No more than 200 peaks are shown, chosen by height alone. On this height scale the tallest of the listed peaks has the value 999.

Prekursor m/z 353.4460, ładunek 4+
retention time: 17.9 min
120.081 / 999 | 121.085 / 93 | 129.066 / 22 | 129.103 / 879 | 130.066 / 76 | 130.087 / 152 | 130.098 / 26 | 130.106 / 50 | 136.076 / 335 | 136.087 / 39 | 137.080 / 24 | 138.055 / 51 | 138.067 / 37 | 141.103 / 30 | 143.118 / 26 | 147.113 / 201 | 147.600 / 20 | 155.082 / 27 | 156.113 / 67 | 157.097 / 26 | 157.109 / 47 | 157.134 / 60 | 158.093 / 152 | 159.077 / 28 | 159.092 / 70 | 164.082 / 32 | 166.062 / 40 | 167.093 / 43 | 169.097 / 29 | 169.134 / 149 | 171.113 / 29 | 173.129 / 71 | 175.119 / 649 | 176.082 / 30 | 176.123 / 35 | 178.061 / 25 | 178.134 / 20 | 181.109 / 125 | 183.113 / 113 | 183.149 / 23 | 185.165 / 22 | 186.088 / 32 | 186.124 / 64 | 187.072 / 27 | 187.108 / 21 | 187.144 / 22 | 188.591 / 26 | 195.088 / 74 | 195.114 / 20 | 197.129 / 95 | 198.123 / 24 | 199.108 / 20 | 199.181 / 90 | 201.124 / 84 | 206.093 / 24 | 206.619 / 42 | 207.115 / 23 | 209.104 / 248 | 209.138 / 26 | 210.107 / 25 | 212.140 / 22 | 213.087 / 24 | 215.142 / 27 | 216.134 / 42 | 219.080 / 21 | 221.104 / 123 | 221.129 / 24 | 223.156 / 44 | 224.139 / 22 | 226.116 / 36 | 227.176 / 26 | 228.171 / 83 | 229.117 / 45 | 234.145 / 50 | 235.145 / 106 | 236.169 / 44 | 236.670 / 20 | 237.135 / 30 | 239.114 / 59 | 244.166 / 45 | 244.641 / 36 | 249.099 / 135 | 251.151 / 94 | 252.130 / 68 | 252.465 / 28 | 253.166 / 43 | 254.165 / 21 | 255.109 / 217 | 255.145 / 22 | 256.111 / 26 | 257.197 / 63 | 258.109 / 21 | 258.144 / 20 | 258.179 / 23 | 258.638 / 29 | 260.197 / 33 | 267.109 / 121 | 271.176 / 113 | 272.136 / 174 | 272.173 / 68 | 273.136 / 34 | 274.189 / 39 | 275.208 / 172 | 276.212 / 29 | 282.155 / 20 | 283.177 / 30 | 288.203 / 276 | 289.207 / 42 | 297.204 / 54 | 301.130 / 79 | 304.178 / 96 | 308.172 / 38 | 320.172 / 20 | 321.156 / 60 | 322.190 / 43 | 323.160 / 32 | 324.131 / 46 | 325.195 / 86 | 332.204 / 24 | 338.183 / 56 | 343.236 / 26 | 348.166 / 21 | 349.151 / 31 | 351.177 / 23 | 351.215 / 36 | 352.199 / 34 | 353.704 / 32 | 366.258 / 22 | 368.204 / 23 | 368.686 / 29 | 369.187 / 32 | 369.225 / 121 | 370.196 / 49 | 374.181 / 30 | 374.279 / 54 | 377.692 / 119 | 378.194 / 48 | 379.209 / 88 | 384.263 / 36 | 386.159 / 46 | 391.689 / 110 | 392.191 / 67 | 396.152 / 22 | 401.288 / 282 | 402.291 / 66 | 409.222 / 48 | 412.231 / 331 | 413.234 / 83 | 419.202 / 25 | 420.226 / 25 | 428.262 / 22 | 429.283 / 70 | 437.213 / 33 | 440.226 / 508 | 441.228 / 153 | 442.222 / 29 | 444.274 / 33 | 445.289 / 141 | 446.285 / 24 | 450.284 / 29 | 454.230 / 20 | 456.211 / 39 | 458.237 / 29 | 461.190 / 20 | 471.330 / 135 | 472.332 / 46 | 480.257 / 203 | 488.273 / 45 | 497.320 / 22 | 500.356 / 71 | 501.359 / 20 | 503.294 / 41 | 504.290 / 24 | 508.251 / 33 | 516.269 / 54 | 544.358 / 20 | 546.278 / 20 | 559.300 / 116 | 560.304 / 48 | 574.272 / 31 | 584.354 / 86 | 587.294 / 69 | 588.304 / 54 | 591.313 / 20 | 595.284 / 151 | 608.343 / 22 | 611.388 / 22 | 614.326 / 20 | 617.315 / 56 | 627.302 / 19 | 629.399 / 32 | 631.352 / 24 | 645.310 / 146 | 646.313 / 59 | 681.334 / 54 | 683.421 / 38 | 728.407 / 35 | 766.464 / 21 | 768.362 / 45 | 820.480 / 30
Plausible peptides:
#1 HAIGHEHEVLLR, 0.99
PTMs: none
Molecular formula: C62H99N21O17
Calculated mass: 1409.7528 Da
Intensity explained: 23%
Cleavages seen: 10 of 11
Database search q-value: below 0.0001
Measured neutral mass: 1409.755 Da
Stretches of unproven order: H1-A2
Peak labels:
m/z 175.119: y1
m/z 288.203: y2
m/z 401.288: y3
m/z 500.356: y4
m/z 629.399: y5
m/z 766.464: y6
m/z 209.104: b2
m/z 322.190: b3
m/z 379.209: b4
m/z 516.269: b5
m/z 258.638: b5++
m/z 645.310: b6
m/z 323.160: b6++
m/z 391.689: b7++
m/z 456.211: b8++
m/z 157.109: y1-H2O
m/z 158.093: y1-NH3
m/z 271.176: y2-NH3
m/z 384.263: y3-NH3
m/z 611.388: y5-H2O
m/z 304.178: b3-H2O
m/z 627.302: b6-H2O
m/z 181.109: a2
m/z 351.215: a4
m/z 488.273: a5
m/z 617.315: a6
m/z 308.172: internal IGH
m/z 324.131: internal GHE
m/z 396.152: internal EHE
m/z 437.213: internal IGHE
m/z 461.190: internal GHEH
m/z 176.123: y1 isotope
m/z 210.107: b2 isotope
m/z 289.207: y2 isotope
m/z 392.191: b7++ isotope
m/z 402.291: y3 isotope
m/z 501.359: y4 isotope
m/z 646.313: b6 isotope

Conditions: The sample was obtained from Homo sapiens. Recorded for this sample: strain: HEK293T; material: cells; genotype: overexpression of SFB-tagged ASF1A; treatment: bait: SFB-ASF1A; extract: tandem affinity purification. Digestion protease: trypsin. Instrument and fragmentation method: Q Exactive HF, HCD.